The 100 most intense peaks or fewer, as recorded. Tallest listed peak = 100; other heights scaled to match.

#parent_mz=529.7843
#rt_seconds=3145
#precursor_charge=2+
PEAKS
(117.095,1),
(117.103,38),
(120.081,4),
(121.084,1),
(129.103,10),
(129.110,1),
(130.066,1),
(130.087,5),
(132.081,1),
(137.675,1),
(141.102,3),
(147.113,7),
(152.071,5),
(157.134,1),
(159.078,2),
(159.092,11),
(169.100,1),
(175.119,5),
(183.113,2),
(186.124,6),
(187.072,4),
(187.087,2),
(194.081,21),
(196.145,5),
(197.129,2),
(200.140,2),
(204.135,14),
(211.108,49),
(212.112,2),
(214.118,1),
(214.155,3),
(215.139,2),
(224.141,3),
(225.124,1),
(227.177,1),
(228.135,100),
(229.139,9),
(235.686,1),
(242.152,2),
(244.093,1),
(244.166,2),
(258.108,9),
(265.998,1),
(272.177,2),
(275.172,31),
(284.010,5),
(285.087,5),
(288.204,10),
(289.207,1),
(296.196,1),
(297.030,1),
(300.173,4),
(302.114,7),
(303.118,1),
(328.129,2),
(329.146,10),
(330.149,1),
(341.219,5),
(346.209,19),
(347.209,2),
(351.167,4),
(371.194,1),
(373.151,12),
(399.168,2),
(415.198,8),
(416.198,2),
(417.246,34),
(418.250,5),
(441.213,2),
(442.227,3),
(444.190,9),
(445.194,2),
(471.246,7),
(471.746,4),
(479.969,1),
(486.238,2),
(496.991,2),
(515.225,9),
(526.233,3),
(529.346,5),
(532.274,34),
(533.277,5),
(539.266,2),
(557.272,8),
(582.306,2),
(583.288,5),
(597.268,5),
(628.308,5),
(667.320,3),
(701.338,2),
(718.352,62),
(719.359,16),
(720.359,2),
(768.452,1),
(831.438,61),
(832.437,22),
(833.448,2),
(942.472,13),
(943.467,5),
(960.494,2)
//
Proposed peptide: VQIWDAAAGK
Confidence in the match: 99%
Monoisotopic mass: 1057.5556 Da
Mass error: -1.5 ppm
Bonds covered: 8 of 9
Protein: Fizzy-related protein homolog (FZR1, Q9UM11)
Position in protein: 253-262
Taxon: Homo sapiens
Observed mass: 1057.554 Da
Annotation:
ion	m/z
y1-H2O	129.103
y1-NH3	130.087
y1	147.113
int. DA-CO	159.078
Imm-W	159.092
y2-H2O	186.124
int. DA	187.072
a2	200.140
y2	204.135
b2-NH3	211.108
b2-NH3 isotope	212.112
int. AAA	214.118
int. QI-CO	214.155
b2	228.135
b2 isotope	229.139
int. QI	242.152
int. DAA	258.108
int. IW-CO	272.177
y3	275.172
int. IW	300.173
int. WD	302.114
int. WD isotope	303.118
int. DAAA	329.146
int. DAAA isotope	330.149
b3	341.219
y4	346.209
y4 isotope	347.209
y7-NH3^2+	351.167
int. WDA	373.151
int. IWD	415.198
int. IWD isotope	416.198
y5	417.246
y5 isotope	418.250
int. WDAA	444.190
int. WDAA isotope	445.194
y9-H2O^2+	471.246
y9-H2O^2+ isotope	471.746
int. IWDA	486.238
y6	532.274
y6 isotope	533.277
y7	718.352
y7 isotope	719.359
y7 2nd isotope	720.359
y8	831.438
y8 isotope	832.437
y9-NH3	942.472

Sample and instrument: The analysed material came from Homo sapiens. Fragmentation type: HCD.